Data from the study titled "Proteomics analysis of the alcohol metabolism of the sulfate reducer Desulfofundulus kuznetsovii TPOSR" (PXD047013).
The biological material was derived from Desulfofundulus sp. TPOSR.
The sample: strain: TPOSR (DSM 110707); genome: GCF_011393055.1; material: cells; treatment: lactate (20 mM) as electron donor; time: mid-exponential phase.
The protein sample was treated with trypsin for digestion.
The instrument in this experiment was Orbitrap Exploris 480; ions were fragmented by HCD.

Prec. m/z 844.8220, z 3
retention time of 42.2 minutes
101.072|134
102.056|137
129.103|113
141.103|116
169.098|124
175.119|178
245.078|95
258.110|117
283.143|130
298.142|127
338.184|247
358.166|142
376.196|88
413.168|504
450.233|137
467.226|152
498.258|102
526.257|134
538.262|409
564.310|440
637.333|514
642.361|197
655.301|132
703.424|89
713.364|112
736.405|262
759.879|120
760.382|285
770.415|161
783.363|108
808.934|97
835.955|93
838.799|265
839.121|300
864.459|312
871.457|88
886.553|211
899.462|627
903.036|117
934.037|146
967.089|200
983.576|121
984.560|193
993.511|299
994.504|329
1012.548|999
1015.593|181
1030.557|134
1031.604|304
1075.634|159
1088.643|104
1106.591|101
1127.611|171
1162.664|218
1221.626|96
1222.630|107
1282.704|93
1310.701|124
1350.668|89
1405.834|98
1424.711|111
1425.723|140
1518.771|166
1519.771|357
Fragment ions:
  175.119 y1 +R
  1030.557 y9
  1127.611 y10 +P
  564.310 y10(2+)
  903.036 y16(2+)
  967.089 y17(2+) +K
  1031.604 y18(2+) +E
  245.078 b2 +ED
  358.166 b3 +L
  1405.834 b12
  703.424 b12(2+)
  1012.548 y9-18
  1162.664 b10-17
  102.056 a1
Peptide call: EDLIEKVVRPIIPPELLNSTTR [0.90]
Molecular formula: C113H194N30O35 | Precursor error: +4.7 ppm | Backbone bonds with an ion: 8 of 21 | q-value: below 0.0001 | From protein: S-adenosylmethionine synthase (metK, A0A1M6I210) | Residues: 212-233 | Stretches of unproven order: E1-D2, V7-I12, P14-T21